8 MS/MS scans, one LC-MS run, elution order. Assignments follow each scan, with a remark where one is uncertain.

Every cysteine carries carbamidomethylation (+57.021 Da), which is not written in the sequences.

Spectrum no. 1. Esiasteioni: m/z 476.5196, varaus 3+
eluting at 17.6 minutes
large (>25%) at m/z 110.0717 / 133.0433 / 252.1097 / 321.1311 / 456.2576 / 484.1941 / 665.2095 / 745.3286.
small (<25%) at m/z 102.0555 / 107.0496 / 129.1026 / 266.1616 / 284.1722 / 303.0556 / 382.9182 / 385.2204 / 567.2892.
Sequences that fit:
- HNS[Phospho]YTCEATHK (0.98)
Molecular formula: C55H83N18O23PS | Mass error: +2.3 ppm | Precursor neutral mass: 1426.537 Da
Peak annotations:
m/z 110.0717: Imm-H
m/z 484.1941: b4-H3PO4+
m/z 133.0433: Imm-C(cam)
m/z 745.3286: y6+
m/z 252.1097: b2+
m/z 321.1311: b3-H3PO4+
m/z 665.2095: b5-H2O+
m/z 456.2576: y4+
m/z 266.1616: y2-H2O+
m/z 567.2892: y5-H2O+
m/z 385.2204: y3+
m/z 284.1722: y2+
m/z 102.0555: Imm-E
m/z 129.1026: y1-H2O+

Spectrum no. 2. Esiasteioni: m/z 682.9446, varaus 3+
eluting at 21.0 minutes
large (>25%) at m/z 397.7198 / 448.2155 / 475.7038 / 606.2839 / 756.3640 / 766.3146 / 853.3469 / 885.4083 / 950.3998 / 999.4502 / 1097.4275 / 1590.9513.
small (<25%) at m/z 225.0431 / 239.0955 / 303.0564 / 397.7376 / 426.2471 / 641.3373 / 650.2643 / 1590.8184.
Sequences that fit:
- RSLS[Phospho]GSADENPSCGTGSER (0.45)
- RS[Phospho]LSGSADENPSCGTGSER (0.45)
- RSLSGS[Phospho]ADENPSCGTGSER (0.05)
The fragments leave the site open.
Precursor neutral mass: 2045.812 Da
Peak annotations for the leading candidate:
m/z 950.3998: y9+
m/z 766.3146: y7+
m/z 999.4502: b10-H3PO4+
m/z 756.3640: b8-H3PO4+
m/z 853.3469: y8+
m/z 606.2839: y6+
m/z 475.7038: y9++
m/z 1097.4275: b10+
m/z 885.4083: b9-H3PO4+
m/z 448.2155: y4+
m/z 426.2471: b4-H3PO4+
m/z 641.3373: b7-H3PO4+
m/z 650.2643: b6-H2O+

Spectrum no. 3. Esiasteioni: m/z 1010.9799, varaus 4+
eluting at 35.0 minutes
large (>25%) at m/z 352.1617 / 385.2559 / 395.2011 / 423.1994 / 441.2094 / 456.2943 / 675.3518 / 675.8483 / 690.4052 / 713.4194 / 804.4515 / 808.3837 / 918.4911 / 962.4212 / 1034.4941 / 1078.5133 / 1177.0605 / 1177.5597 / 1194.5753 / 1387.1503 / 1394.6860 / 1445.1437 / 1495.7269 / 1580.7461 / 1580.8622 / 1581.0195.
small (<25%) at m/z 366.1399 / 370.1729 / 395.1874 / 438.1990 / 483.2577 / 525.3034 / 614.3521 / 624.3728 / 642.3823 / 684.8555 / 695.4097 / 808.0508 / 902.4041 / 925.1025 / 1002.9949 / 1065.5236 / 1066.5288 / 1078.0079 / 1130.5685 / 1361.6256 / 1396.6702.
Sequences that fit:
- IVVGSSVAPGNTAPS[Phospho]PSSPTSPTSDATTSLEM[Oxidation]NNPHAIPR (0.45)
- IVVGSSVAPGNTAPSPSS[Phospho]PTSPTSDATTSLEM[Oxidation]NNPHAIPR (0.25)
- IVVGSSVAPGNT[Phospho]APSPSSPTSPTSDATTSLEM[Oxidation]NNPHAIPR (0.10)
- IVVGSSVAPGNTAPSPS[Phospho]SPTSPTSDATTSLEM[Oxidation]NNPHAIPR (0.05)
The fragments leave the site open.
Precursor neutral mass: 4039.890 Da
Peak annotations for the leading candidate:
m/z 690.4052: y6+
m/z 1177.5597: y22++ isotope
m/z 385.2559: y3+
m/z 456.2943: y4+
m/z 1034.4941: y19++
m/z 1194.5753: y10+
m/z 713.4194: b8+
m/z 441.2094: PGNTA internal
m/z 804.4515: y7+
m/z 1177.0605: y22++
m/z 1495.7269: y13+
m/z 1394.6860: y12+
m/z 1078.5133: y20++ isotope
m/z 918.4911: y8+
m/z 525.3034: b6-H2O+
m/z 370.1729: PGNT internal
m/z 695.4097: b8-H2O+
m/z 1130.5685: y10-CH4SO+
m/z 642.3823: b7+
m/z 1066.5288: y9+ isotope
m/z 1065.5236: y9+
m/z 624.3728: b7-H2O+
m/z 1078.0079: y20++

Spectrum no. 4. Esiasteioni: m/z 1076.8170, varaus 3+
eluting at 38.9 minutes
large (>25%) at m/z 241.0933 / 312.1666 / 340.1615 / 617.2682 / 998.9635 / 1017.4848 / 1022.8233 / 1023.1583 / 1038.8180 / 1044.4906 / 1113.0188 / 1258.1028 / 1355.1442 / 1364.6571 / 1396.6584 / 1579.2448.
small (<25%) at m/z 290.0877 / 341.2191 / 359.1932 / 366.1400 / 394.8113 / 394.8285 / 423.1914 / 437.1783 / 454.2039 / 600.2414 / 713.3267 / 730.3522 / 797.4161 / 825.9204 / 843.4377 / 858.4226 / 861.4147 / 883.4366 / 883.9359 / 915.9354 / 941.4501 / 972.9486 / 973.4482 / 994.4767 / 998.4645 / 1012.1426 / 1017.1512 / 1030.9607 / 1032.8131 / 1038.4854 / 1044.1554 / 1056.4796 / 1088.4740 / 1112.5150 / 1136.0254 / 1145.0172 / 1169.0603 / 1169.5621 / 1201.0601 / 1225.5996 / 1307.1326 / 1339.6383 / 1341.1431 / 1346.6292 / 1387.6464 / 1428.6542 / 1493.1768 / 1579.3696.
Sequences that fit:
- NS[Phospho]GVNYLILDDDDRERPWEPAAAQM[Oxidation]EK (0.90)
Molecular formula: C134H207N38O51PS | Mass error: +1.9 ppm | Precursor neutral mass: 3227.429 Da
Peak annotations:
m/z 1044.4906: precursor-H3PO4+++ isotope
m/z 241.0933: b3-H3PO4+
m/z 617.2682: b6-H3PO4+
m/z 340.1615: b4-H3PO4+
m/z 1044.1554: precursor-H3PO4+++
m/z 1136.0254: y19-NH3++
m/z 1169.5621: y20-CH4SO++ isotope
m/z 454.2039: b5-H3PO4+
m/z 973.4482: y9-NH3+
m/z 730.3522: b7-H3PO4+
m/z 861.4147: y8+
m/z 797.4161: y8-CH4SO+
m/z 1387.6464: y23-NH3++
m/z 423.1914: y3+
m/z 1169.0603: y20-CH4SO++
m/z 843.4377: b8-H3PO4+
m/z 1201.0601: y20++
m/z 972.9486: y16++
m/z 359.1932: y3-CH4SO+

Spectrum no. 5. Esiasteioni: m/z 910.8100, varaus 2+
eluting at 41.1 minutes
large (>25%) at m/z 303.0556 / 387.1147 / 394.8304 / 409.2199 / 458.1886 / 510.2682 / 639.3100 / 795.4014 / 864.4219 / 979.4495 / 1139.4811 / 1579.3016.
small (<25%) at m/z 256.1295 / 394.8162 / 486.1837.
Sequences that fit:
- DSDS[Phospho]VCDS[Phospho]GVETSFR (0.50)
- DS[Phospho]DSVCDS[Phospho]GVETSFR (0.50)
The fragments leave the site open.
Precursor neutral mass: 1819.605 Da
Peak annotations for the leading candidate:
m/z 1139.4811: y10-H3PO4+
m/z 979.4495: y9-H3PO4+
m/z 387.1147: b4-H3PO4+
m/z 639.3100: y5+
m/z 409.2199: y3+
m/z 510.2682: y4+
m/z 795.4014: y7+
m/z 864.4219: y8-H3PO4+
m/z 486.1837: b5-H3PO4+

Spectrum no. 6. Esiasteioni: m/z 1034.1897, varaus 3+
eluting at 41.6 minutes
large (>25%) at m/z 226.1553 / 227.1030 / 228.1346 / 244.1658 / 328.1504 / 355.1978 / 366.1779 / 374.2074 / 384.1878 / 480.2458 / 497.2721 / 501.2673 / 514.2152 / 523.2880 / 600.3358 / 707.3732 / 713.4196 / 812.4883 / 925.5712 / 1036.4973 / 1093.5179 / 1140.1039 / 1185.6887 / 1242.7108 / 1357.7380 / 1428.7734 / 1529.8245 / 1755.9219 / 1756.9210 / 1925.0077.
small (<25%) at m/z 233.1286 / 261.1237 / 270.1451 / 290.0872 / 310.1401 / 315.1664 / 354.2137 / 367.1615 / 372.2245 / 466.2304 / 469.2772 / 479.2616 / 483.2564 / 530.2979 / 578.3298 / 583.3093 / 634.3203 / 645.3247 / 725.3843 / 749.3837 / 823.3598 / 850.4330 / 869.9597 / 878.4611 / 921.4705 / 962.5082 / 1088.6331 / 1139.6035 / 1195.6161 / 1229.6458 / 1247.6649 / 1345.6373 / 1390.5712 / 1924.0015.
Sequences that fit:
- LNSS[Phospho]IVEPKEPAPETADGPYLVIVEQPK (0.90)
- LNS[Phospho]SIVEPKEPAPETADGPYLVIVEQPK (0.05)
The fragments leave the site open.
Molecular formula: C136H219N32O48P | Mass error: +1.8 ppm | Precursor neutral mass: 3099.547 Da
Peak annotations for the leading candidate:
m/z 713.4196: y6+
m/z 812.4883: y7+
m/z 1242.7108: y11+
m/z 244.1658: y2+
m/z 1357.7380: y12+
m/z 523.2880: PKEPA internal
m/z 355.1978: y3-NH3+
m/z 600.3358: y5+
m/z 1185.6887: y10+
m/z 226.1553: y2-H2O+
m/z 501.2673: y4+
m/z 228.1346: b2+
m/z 384.1878: b4-H3PO4+
m/z 925.5712: y8+
m/z 1756.9210: y16+ isotope
m/z 1140.1039: y21++ isotope
m/z 514.2152: PETAD internal
m/z 1428.7734: y13+
m/z 1925.0077: y18+ isotope
m/z 227.1030: EP internal
m/z 328.1504: PET internal
m/z 497.2721: b5-H3PO4+
m/z 1755.9219: y16+
m/z 1529.8245: y14+
m/z 374.2074: PYL internal
m/z 354.2137: y3-H2O+
m/z 261.1237: PY internal
m/z 1139.6035: y21++
m/z 1247.6649: b12-H3PO4+
m/z 1924.0015: y18+
m/z 878.4611: y16++
m/z 725.3843: b7-H3PO4+
m/z 1195.6161: y22-NH3++
m/z 1345.6373: b12+
m/z 372.2245: y3+
m/z 483.2564: y4-H2O+
m/z 962.5082: y18++
m/z 315.1664: b3+
m/z 233.1286: PY-CO internal
m/z 1088.6331: y9+
m/z 310.1401: PET-H2O internal
m/z 583.3093: y5-NH3+
m/z 823.3598: b7+

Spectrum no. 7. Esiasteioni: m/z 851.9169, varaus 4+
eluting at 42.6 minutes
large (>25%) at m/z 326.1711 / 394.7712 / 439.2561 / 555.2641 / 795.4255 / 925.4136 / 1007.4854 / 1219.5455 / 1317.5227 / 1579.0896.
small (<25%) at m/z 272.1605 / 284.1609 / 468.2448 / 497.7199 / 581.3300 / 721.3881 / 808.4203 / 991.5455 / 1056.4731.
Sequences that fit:
- SALPVSPSISSAPVPVEIENLPQS[Phospho]PGTDQHDR (0.60)
- something unlisted (0.40)
Precursor neutral mass: 3403.638 Da
Peak annotations:
m/z 925.4136: y8+
m/z 1219.5455: y11-H3PO4+
m/z 1317.5227: y11+
m/z 326.1711: PVE internal
m/z 1007.4854: y18-H3PO4++
m/z 439.2561: PVEI internal
m/z 555.2641: y4+
m/z 1056.4731: y18++
m/z 284.1609: PVS internal
m/z 272.1605: b3+
m/z 721.3881: b8-H2O+
m/z 468.2448: PVSPS internal
m/z 581.3300: PVSPSI internal
m/z 497.7199: y9-H3PO4++

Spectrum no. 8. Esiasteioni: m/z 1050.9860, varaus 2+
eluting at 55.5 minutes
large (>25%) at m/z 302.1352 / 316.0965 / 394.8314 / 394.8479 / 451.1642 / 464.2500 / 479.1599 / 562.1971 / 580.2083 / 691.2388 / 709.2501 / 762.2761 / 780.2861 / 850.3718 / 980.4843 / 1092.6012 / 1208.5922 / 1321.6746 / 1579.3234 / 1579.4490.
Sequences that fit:
- [Gln->pyro-Glu]-QM[Oxidation]GYTEAIEVIQAASS[Phospho]PVK (0.70)
- [Gln->pyro-Glu]-QM[Oxidation]GYTEAIEVIQAAS[Phospho]SPVK (0.20)
The fragments leave the site open.
Precursor neutral mass: 2099.957 Da
Peak annotations for the leading candidate:
m/z 562.1971: b5-H2O+
m/z 780.2861: b7+
m/z 316.0965: b3+
m/z 451.1642: a4+
m/z 691.2388: b6-H2O+
m/z 479.1599: b4+
m/z 709.2501: b6+
m/z 580.2083: b5+
m/z 1321.6746: y12+
m/z 980.4843: y9+
m/z 302.1352: TEA internal
m/z 762.2761: b7-H2O+
m/z 850.3718: y8-NH3+
m/z 1208.5922: y11+

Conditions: Organism: Homo sapiens. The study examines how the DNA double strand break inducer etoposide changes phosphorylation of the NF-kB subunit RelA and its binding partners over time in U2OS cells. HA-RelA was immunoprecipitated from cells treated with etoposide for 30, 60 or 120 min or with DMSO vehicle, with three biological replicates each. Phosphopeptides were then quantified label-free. Sample conditions: strain: U2OS; material: cells; genotype: stable HA-RelA expression; treatment: etoposide; dose: 50 µM; time: 60 min; medium: DMEM with 10% FBS; extract: anti-HA RelA immunoprecipitation, TiO2 phosphopeptide enrichment. Protease: trypsin. The instrument in this experiment was Q Exactive HF; ions were fragmented by HCD.